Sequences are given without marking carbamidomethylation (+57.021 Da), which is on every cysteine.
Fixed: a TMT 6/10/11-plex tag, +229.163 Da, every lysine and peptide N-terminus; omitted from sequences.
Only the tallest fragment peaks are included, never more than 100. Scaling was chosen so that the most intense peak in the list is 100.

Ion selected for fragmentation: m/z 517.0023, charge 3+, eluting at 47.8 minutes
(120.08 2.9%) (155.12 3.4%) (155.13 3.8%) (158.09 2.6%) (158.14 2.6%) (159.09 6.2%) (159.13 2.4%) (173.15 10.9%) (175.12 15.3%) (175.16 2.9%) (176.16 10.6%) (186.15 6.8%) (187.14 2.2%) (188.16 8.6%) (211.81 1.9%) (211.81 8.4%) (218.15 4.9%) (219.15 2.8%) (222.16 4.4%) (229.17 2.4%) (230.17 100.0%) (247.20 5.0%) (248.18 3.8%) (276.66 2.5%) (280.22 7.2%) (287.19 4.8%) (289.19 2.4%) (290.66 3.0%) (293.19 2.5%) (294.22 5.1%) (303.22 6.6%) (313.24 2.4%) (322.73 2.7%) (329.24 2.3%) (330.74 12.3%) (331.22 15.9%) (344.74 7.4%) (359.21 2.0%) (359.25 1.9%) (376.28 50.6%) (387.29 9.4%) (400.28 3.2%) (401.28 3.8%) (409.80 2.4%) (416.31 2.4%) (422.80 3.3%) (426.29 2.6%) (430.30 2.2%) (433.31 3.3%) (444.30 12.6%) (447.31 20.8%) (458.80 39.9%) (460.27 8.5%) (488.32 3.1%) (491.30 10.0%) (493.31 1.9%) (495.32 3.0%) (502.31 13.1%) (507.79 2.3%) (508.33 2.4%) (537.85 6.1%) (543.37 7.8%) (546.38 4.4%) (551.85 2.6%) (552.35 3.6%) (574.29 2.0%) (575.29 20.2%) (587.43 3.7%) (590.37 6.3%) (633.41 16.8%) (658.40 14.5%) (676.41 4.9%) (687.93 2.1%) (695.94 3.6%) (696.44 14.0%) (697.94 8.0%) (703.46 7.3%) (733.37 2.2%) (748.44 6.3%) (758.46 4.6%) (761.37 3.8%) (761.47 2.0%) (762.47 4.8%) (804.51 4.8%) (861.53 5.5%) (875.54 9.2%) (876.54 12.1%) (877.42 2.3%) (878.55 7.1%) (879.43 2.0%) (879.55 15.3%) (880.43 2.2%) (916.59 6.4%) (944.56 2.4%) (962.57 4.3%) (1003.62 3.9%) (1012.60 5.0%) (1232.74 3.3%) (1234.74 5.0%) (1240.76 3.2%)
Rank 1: KTLDSVAK
Estimated confidence: almost certain, 99%
Modified residues: only the fixed ones
Molecular formula: C61[13C]12H128N13[15N]3O19
Calculated mass: 1547.9855 Da
Error: -0.3 ppm
Share of listed intensity explained: 41%
Backbone bonds with an ion: 7 of 7
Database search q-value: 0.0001
Protein: Prelamin-A/C (Lmna, P48678)
Measured neutral mass: 1547.985 Da
Order taken from the database: none
Marked peaks: 376.28 y1; 447.31 y2; 546.38 y3; 633.41 y4; 748.44 y5; 861.53 y6; 962.57 y7; 587.43 b1; 294.22 b1(2+); 344.74 b2(2+); 401.28 b3(2+); 916.59 b4; 458.80 b4(2+); 1003.62 b5; 502.31 b5(2+); 551.85 b6(2+); 359.25 y1-NH3; 944.56 y7-H2O; 493.31 b5-H2O(2+); 230.17 tag ion

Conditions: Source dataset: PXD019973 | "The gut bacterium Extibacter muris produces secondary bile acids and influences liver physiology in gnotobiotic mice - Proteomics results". The sample comes from Mus musculus. Conditions of this sample: material: liver. Proteolysis was carried out with trypsin. For these measurements the instrument was Q Exactive HF.